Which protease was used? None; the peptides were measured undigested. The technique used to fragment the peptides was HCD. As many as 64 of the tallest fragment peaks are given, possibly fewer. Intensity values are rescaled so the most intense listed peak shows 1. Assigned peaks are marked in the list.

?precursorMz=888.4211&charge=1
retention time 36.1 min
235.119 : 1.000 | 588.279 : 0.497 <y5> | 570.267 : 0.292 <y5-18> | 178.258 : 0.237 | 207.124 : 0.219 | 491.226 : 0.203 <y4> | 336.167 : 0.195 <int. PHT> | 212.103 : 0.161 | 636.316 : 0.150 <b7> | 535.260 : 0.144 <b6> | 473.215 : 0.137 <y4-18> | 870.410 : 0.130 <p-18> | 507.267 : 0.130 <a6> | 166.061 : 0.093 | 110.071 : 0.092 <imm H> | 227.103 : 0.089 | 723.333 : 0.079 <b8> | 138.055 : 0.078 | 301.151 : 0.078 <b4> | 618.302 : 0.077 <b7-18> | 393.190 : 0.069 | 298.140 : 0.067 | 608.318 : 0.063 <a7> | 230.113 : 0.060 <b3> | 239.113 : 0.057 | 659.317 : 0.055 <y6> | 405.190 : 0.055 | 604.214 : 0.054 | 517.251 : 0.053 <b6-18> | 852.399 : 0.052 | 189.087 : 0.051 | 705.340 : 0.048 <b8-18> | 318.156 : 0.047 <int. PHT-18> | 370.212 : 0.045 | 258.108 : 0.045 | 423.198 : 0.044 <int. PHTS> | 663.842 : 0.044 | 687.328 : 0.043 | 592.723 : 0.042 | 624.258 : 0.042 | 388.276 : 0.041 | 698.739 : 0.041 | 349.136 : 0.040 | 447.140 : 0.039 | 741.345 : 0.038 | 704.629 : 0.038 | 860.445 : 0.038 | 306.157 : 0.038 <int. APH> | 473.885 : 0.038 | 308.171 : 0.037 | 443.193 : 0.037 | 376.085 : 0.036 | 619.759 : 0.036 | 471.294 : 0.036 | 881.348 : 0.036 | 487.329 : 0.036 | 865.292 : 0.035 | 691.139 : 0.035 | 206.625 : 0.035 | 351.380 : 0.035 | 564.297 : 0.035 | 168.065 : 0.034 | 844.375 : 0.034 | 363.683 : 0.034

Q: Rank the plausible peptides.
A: ASAAPHTSF [high]